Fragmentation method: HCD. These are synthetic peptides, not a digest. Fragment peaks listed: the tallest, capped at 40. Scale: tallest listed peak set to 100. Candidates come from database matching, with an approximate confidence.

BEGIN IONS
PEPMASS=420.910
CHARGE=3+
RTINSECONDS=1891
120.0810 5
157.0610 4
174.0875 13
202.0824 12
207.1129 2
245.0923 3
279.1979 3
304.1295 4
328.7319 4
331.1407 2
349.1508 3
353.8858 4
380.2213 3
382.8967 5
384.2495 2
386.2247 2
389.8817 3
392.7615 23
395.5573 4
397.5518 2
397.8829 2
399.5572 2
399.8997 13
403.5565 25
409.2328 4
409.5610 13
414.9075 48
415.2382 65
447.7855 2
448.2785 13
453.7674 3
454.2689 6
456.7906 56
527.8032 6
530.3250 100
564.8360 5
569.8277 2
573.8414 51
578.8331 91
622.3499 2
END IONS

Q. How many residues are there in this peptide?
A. Residue count: 10.

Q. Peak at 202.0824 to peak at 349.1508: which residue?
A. The residue mass of phenylalanine (F) is 147.0684, which matches the gap of 147.0684.

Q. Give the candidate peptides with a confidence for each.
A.
1. NSFQQVILRR	confident

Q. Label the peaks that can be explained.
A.
- 120.0810: F immonium
- 174.0875: a(2)+
- 202.0824: b(2)+
- 279.1979: y(4)++
- 328.7319: y(5)++
- 331.1407: b(3)-H2O+
- 349.1508: b(3)+
- 353.8858: y(8)+++
- 382.8967: y(9)+++
- 384.2495: y(6)-NH3++
- 392.7615: y(6)++
- 414.9075: prec-H2O+++
- 415.2382: prec-NH3+++
- 448.2785: y(7)-NH3++
- 456.7906: y(7)++
- 530.3250: y(8)++
- 564.8360: y(9)-H2O++
- 573.8414: y(9)++